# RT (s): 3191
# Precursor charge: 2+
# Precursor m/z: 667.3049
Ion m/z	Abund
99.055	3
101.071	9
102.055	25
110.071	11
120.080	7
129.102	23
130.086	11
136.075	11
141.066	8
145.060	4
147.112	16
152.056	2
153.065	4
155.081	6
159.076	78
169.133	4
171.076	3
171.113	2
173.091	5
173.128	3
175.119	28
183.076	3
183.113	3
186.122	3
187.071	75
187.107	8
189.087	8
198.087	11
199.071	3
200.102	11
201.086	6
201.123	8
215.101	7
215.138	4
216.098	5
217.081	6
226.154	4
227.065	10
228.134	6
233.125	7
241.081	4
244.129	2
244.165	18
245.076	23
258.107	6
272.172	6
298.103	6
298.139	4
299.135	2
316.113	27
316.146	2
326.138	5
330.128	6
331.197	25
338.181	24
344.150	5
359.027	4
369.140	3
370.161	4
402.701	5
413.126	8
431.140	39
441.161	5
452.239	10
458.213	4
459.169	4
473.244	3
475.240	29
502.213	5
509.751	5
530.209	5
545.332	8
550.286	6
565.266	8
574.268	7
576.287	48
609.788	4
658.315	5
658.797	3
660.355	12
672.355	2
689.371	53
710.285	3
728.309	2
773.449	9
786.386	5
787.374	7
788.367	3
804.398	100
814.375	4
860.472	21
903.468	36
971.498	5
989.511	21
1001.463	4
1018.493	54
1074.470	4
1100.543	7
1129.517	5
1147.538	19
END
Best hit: DAEDVDLTHYR, 99%
Modified residues: none; Calculated mass: 1332.5946 Da; Error: +0.5 ppm; Organism: Mus musculus; Order taken from the database: none
Annotation:
immonium E	102.055
immonium H	110.071
immonium Y	136.075
a(2)	159.076
int(AE-CO)	173.091
y(1)	175.119
int(AE-H2O)	183.076
b(2)	187.071
int(DV-CO)	187.107
int(AE)	201.086
int(DV)	215.101
int(LT)	215.138
int(ED-CO)	217.081
int(ED-H2O)	227.065
int(ED)	245.076
b(3)-H2O	298.103
b(3)	316.113
int(DVD)	330.128
y(2)	338.181
y(6)++	402.701
b(4)-H2O	413.126
b(4)	431.140
y(7)++	452.239
y(3)-NH3	458.213
int(EDVD)	459.169
y(3)	475.240
a(5)	502.213
y(8)++	509.751
b(5)	530.209
y(9)-H2O++	565.266
y(9)++	574.268
y(4)	576.287
y(10)++	609.788
y(5)	689.371
y(6)-H2O	786.386
y(6)-NH3	787.374
y(6)	804.398
y(7)	903.468
y(8)-NH3	1001.463
y(8)	1018.493
y(9)-H2O	1129.517
y(9)	1147.538
Probably co-isolated: GSAQESLDTISPK (2+), giving b(2) 145.060, y(1) 147.112, b(3) 216.098, y(2) 244.165, y(3) 331.197, y(5) 545.332, y(6) 660.355, y(8) 860.472, y(9) 989.511

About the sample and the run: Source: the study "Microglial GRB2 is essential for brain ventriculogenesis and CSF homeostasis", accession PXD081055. Species: Mus musculus. Experimental condition: material: whole brain; genotype: wild type (Grb2 fl/fl control). Peptides were produced with trypsin as the protease. Measured on Q Exactive Plus (HCD).